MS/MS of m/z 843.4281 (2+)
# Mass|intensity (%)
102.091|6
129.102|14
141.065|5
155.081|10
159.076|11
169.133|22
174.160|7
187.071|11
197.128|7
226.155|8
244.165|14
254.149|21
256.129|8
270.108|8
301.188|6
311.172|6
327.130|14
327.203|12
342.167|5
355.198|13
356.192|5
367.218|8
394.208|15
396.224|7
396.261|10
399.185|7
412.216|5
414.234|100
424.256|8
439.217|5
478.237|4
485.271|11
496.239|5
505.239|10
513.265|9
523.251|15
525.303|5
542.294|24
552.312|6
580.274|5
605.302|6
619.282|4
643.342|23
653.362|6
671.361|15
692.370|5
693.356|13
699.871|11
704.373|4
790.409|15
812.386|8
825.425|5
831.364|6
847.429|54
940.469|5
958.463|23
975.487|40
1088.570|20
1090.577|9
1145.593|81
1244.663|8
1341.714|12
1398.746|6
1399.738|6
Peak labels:
- 244.165: y2
- 301.188: y3
- 414.234: y4
- 485.271: y5
- 542.294: y6
- 643.342: y7
- 790.409: y8
- 847.429: y9
- 975.487: y10
- 1088.570: y11
- 1145.593: y12
- 1244.663: y13
- 1341.714: y14
- 671.361: y14^2+
- 1398.746: y15
- 699.871: y15^2+
- 187.071: b2
- 129.102: y1-H2O
- 226.155: y2-H2O
- 396.224: y4-H2O
- 958.463: y10-NH3
- 270.108: b3-H2O
- 327.130: b4-H2O
- 523.251: b6-H2O
- 580.274: b7-H2O
- 693.356: b8-H2O
- 159.076: a2
- 155.081: internal GP
- 169.133: internal PV-CO
- 197.128: internal PV
- 254.149: internal GPV
- 256.129: internal TGP
- 311.172: internal GPVG
- 355.198: internal TGPV
- 356.192: internal GLQG
- 552.312: internal PVGLQG
- 1399.738: y15 isotope
Proposed peptide: GETGPVGLQGFTGAP(+15.99)GPK 90%
Modifications: oxidation on P15
Theoretical neutral mass: 1684.8420 Da
Precursor mass error: -0.2 ppm
Intensity explained: 78%
Order not fixed by the main ion series: G1-E2, P17-K18

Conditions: The sample was sourced from Drosophila melanogaster. Conditions of this sample: material: cells. The proteins had been digested by trypsin. Instrument used: Q Exactive HF. Fragmentation used: HCD.